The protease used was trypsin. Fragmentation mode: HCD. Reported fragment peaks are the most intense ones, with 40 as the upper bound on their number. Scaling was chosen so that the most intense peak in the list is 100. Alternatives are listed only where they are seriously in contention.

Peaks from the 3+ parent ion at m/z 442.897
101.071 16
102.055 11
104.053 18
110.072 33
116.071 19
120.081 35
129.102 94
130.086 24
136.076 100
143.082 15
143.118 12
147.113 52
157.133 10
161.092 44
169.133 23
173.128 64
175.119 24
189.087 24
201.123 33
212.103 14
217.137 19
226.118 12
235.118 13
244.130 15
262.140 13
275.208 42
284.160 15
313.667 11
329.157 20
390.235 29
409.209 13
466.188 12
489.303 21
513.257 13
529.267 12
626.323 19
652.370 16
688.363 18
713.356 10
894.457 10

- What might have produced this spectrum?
  TSLMNQYVN[+0.9840]KK, near certain

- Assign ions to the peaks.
  147.113 y1; 275.208 y2; 390.235 y3; 489.303 y4; 652.370 y5; 513.257 y8++; 189.087 b2; 129.102 y1-H2O; 130.086 y1-NH3; 284.160 b3-H2O; 161.092 a2; 173.128 internal SL-CO; 201.123 internal SL; 244.130 internal N[+0.9840]K; 101.071 Imm-Q; 104.053 Imm-M; 136.076 Imm-Y

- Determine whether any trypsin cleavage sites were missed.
  After K10; 1 in total.

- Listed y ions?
  y1, y2, y3, y4, y5 and y8.

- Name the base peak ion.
  At m/z 136.076: Imm-Y, corresponding to the immonium ion of tyrosine.